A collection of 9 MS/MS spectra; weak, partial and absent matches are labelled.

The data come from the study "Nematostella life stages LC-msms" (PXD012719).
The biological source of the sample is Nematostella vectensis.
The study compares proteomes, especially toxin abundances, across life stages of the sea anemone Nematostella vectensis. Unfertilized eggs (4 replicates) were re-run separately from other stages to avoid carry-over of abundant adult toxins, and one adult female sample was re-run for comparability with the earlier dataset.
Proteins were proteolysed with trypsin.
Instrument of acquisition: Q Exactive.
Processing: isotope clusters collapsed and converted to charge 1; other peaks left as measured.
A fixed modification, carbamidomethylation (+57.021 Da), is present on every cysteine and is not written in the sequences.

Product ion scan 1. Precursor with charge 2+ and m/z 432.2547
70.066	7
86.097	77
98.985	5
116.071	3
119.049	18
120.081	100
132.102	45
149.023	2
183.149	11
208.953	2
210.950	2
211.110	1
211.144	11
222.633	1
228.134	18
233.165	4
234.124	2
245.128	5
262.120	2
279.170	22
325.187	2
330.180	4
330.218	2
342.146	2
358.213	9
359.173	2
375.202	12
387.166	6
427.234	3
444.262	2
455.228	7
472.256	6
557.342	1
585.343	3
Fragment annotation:
mz,ion
132.102,y1 +I
279.170,y2 +F
228.134,b2 +[Carbamyl]-AI
585.343,b5 +IPF
557.342,a5
183.149,int. IP-CO
211.144,int. IP
245.128,int. PF
358.213,int. IPF
70.066,imm. P
86.097,imm. L/I
120.081,imm. F
Proposed sequence: [Carbamyl]-AIIPFFI (low, 40%); else [Carbamyl]-AILPFFI (low, 40%)

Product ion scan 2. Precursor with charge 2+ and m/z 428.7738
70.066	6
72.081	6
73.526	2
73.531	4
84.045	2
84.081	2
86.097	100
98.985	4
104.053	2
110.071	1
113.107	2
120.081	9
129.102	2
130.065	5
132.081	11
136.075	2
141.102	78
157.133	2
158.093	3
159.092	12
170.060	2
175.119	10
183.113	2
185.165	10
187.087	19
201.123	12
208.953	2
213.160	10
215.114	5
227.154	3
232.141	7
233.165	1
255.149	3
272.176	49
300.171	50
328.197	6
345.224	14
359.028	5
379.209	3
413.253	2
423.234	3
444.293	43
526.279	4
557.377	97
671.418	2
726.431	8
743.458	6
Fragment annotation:
mz,ion
175.119,y1 +R
232.141,y2 +G
345.224,y3 +I
444.293,y4 +V
557.377,y5 +I
743.458,y6 +W
300.171,b2 +LW
413.253,b3 +I
158.093,y1-NH3
215.114,y2-NH3
328.197,y3-NH3
726.431,y6-NH3
272.176,a2
185.165,int. IV-CO
213.160,int. IV
72.081,imm. V
86.097,imm. L/I
159.092,imm. W
Proposed sequence: LWIVIGR (high, 99%)
Modifications: none; Theoretical neutral mass: 855.5331 Da; Cleavage: one end was not made by the enzyme

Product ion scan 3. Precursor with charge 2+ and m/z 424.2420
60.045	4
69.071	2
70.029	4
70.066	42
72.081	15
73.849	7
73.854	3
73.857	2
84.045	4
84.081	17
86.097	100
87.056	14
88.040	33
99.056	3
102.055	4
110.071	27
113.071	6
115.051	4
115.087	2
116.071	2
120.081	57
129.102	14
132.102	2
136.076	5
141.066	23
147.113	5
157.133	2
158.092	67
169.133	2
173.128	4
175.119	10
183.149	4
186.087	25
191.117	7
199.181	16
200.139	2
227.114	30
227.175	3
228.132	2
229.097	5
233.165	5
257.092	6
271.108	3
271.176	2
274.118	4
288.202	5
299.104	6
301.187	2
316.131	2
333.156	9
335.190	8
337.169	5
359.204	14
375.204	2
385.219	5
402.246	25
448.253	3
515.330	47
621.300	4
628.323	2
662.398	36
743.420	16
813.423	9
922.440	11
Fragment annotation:
mz,ion
175.119,y1 +R
288.202,y2 +I
402.246,y3 +N
515.330,y4 +L
662.398,y5 +F
186.087,b2 +NA
333.156,b3 +F
271.176,y2-NH3
385.219,y3-NH3
316.131,b3-NH3
87.056,a1
158.092,a2
200.139,int. LN-CO
228.132,int. LN
375.204,int. FLN
86.097,imm. L/I
120.081,imm. F
Proposed sequence: NAFLNIR (high, 99%)
Modifications: none; Theoretical neutral mass: 846.4712 Da; Cleavage: one end was not made by the enzyme

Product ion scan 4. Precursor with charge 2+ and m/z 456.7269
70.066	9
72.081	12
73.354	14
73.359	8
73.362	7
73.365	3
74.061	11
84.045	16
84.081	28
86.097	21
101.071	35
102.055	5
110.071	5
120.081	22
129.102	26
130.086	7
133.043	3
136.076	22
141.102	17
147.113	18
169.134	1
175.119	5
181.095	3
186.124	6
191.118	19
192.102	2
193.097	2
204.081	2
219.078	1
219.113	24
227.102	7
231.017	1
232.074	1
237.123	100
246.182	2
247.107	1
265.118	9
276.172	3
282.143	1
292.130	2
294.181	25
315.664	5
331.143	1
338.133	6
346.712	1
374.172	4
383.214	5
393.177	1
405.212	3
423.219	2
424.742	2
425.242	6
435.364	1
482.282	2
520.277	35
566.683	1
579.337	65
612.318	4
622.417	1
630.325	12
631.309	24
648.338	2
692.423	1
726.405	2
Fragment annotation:
mz,ion
147.113,y1 +K
294.181,y2 +F
423.219,y3 +E
520.277,y4 +P
648.338,y5 +Q
265.118,b2 +TY
393.177,b3 +Q
129.102,y1-H2O
130.086,y1-NH3
276.172,y2-H2O
405.212,y3-H2O
630.325,y5-H2O
631.309,y5-NH3
315.664,y5-H2O++
247.107,b2-H2O
74.061,a1
237.123,a2
227.102,int. PE
292.130,int. YQ
374.172,int. PEF
70.066,imm. P
84.045,imm. E-H2O
84.081,imm. K-NH3
101.071,imm. Q
102.055,imm. E
120.081,imm. F
136.076,imm. Y
Proposed sequence: TYQPEFK (high, 99%)
Modifications: none; Theoretical neutral mass: 911.4389 Da; Cleavage: one end was not made by the enzyme

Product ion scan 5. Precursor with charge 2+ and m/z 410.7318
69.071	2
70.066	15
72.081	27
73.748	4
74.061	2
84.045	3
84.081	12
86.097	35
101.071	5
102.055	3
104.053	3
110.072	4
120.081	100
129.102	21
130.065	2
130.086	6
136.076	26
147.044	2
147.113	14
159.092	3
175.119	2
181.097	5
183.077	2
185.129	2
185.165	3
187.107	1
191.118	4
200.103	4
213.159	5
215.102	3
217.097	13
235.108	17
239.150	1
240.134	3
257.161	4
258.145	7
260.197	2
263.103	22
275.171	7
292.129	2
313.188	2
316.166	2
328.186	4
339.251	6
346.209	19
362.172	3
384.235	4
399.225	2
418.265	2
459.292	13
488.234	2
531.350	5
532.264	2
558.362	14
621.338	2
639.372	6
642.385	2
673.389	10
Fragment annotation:
mz,ion
147.113,y1 +K
275.171,y2 +Q
346.209,y3 +A
459.292,y4 +I
558.362,y5 +V
673.389,y6 +D
263.103,b2 +FD
362.172,b3 +V
129.102,y1-H2O
130.086,y1-NH3
257.161,y2-H2O
258.145,y2-NH3
235.108,a2
185.129,int. IA
185.165,int. VI-CO
187.107,int. DV-CO
200.103,int. AQ
213.159,int. VI
215.102,int. DV
313.188,int. IAQ
328.186,int. DVI
399.225,int. DVIA
72.081,imm. V
84.045,imm. Q-NH3
84.081,imm. K-NH3
86.097,imm. L/I
101.071,imm. Q
120.081,imm. F
Proposed sequence: FDVIAQK (high, 99%)
Modifications: none; Theoretical neutral mass: 819.4491 Da; Cleavage: one end was not made by the enzyme

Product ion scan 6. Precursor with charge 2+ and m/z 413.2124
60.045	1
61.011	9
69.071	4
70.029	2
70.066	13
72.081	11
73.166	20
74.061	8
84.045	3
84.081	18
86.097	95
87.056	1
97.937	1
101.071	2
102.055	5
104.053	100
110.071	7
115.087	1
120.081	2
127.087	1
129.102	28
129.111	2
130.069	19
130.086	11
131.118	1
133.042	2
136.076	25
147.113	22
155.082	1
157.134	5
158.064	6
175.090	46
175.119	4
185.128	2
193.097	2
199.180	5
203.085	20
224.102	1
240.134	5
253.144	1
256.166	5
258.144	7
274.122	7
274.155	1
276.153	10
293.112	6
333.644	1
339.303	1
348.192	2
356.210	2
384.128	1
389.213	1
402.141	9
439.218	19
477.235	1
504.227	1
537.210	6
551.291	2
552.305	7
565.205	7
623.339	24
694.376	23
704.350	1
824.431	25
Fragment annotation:
mz,ion
147.113,y1 +K
276.153,y2 +E
439.218,y3 +Y
552.305,y4 +I
623.339,y5 +A
694.376,y6 +A
203.085,b2 +MA
274.122,b3 +A
129.102,y1-H2O
130.086,y1-NH3
258.144,y2-H2O
175.090,a2
157.134,int. AI-CO
185.128,int. AI
256.166,int. AAI
293.112,int. YE
348.192,int. AIY
477.235,int. AIYE
84.045,imm. E-H2O
84.081,imm. K-NH3
86.097,imm. L/I
102.055,imm. E
104.053,imm. M
136.076,imm. Y
Proposed sequence: MAAIYEK (high, 99%)
Modifications: none; Theoretical neutral mass: 824.4102 Da; Cleavage: one end was not made by the enzyme

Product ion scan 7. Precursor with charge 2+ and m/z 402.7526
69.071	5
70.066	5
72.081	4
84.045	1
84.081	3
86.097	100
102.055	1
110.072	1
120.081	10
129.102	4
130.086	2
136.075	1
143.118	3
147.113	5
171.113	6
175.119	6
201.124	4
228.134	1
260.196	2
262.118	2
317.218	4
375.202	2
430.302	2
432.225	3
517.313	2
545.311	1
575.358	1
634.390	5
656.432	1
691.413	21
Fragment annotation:
mz,ion
147.113,y1 +K
260.196,y2 +L
430.302,y4 +VA
228.134,b2 +[Carbamyl]-AI
375.202,b3 +F
545.311,b5 +VA
129.102,y1-H2O
130.086,y1-NH3
517.313,a5
143.118,int. VA-CO
171.113,int. VA
72.081,imm. V
84.081,imm. K-NH3
86.097,imm. L/I
120.081,imm. F
Proposed sequence: [Carbamyl]-AIFVALK (low, 45%)

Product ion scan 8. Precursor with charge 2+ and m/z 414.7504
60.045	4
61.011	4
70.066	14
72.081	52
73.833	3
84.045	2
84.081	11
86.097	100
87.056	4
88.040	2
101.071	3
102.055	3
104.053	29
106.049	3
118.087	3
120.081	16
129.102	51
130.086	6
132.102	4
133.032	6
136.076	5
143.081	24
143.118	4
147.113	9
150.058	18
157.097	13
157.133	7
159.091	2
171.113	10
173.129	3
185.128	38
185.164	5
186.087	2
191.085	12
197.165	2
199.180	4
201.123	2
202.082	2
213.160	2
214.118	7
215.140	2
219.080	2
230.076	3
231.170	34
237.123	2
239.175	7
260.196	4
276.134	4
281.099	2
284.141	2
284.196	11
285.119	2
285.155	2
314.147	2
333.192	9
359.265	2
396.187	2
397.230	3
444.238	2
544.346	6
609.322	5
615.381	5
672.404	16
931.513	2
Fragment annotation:
mz,ion
147.113,y1 +K
260.196,y2 +I
359.265,y3 +V
544.346,y5 +GQ
615.381,y6 +A
672.404,y7 +G
157.097,b1 +[Carbamyl]-L
214.118,b2 +G
285.155,b3 +A
130.086,y1-NH3
129.102,a1
185.164,int. VI-CO
186.087,int. GQ
213.160,int. VI
314.147,int. GAGQ
72.081,imm. V
84.045,imm. Q-NH3
84.081,imm. K-NH3
86.097,imm. L/I
101.071,imm. Q
Proposed sequence: [Carbamyl]-LGAGQVIK (medium, 75%)

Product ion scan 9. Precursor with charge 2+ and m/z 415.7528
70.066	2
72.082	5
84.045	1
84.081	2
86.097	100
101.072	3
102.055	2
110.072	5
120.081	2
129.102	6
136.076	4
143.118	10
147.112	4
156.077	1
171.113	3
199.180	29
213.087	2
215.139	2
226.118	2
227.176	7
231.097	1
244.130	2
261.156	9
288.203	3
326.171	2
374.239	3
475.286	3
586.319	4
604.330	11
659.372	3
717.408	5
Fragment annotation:
mz,ion
147.112,y1 +K
261.156,y2 +N
374.239,y3 +I
475.286,y4 +T
604.330,y5 +E
717.408,y6 +L
227.176,b2 +LL
129.102,y1-H2O
244.130,y2-NH3
586.319,y5-H2O
199.180,a2
213.087,int. ET-H2O
215.139,int. TI
231.097,int. ET
84.045,imm. E-H2O
84.081,imm. K-NH3
86.097,imm. L/I
102.055,imm. E
Proposed sequence: LLETINK (high, 98%)
Modifications: none; Theoretical neutral mass: 829.4909 Da